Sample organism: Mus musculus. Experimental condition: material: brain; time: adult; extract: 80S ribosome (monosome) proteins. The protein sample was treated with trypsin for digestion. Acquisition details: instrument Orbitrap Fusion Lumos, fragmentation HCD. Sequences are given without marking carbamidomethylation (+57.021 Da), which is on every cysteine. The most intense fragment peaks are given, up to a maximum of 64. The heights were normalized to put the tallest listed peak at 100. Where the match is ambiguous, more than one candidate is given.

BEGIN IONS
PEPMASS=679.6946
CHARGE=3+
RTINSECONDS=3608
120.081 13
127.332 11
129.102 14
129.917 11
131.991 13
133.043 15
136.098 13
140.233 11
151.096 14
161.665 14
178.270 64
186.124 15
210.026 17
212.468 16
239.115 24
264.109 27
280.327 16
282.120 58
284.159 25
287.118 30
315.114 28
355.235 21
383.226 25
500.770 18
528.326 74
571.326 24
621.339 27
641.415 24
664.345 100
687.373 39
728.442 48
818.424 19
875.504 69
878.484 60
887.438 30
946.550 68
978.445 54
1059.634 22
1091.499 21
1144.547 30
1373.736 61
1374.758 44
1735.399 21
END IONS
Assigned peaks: 528.326 = y4+, 641.415 = y5+, 728.442 = y6+, 875.504 = y7+, 946.550 = y8+, 1059.634 = y9+, 1373.736 = y12+, 687.373 = y12++, 878.484 = y16++, 282.120 = b2+, 664.345 = b6+, 818.424 = b8+, 978.445 = b9+, 129.102 = y1-H2O+, 264.109 = b2-H2O+, 1144.547 = b11-H2O+, 284.159 = internal-PSV, 315.114 = internal-PGC, 120.081 = imm F, 133.043 = imm C(cam)
Peptide: [Carbamyl]-THPSVVPGCIAFSLPQRK
Reliability: leaning, 75%